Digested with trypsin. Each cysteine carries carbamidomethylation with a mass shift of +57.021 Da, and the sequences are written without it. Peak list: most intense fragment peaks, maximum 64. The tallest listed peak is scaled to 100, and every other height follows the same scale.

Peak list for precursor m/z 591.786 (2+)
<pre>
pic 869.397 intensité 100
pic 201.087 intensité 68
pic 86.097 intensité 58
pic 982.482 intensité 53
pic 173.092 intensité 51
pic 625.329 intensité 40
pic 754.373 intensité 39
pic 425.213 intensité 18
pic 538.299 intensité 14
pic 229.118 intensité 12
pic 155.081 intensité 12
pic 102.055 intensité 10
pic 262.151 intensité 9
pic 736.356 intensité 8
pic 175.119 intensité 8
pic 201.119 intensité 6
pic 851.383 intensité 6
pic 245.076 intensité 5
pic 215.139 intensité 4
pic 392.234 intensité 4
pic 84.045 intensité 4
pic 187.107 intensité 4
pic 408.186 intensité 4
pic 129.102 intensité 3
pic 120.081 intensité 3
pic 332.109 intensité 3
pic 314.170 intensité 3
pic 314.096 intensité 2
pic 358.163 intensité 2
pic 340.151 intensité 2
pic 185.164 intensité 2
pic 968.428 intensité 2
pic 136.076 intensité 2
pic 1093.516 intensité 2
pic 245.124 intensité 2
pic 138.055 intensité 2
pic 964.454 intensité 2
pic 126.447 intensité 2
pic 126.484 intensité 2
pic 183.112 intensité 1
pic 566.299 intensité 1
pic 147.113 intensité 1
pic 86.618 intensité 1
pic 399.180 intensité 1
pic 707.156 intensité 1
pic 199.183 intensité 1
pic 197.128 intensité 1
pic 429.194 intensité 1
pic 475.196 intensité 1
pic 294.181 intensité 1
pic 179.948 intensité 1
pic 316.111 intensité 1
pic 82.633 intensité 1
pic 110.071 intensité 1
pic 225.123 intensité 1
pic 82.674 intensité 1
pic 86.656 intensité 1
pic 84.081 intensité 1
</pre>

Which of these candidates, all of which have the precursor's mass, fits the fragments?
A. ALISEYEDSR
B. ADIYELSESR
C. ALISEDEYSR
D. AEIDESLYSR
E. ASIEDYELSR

Answer: D

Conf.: 99%
Fragment matches:
175.119 y1
262.151 y2
425.213 y3
538.299 y4
625.329 y5
754.373 y6
869.397 y7
982.482 y8
201.087 b2
314.170 b3
429.194 b4
245.124 y2-NH3
408.186 y3-NH3
736.356 y6-H2O
851.383 y7-H2O
1093.516 y9-H2O
173.092 a2
229.118 internal ID
245.076 internal DE
314.096 internal DES-H2O
332.109 internal DES
340.151 internal EID-H2O
358.163 internal EID
84.045 imm E-H2O
86.097 imm L/I
102.055 imm E
136.076 imm Y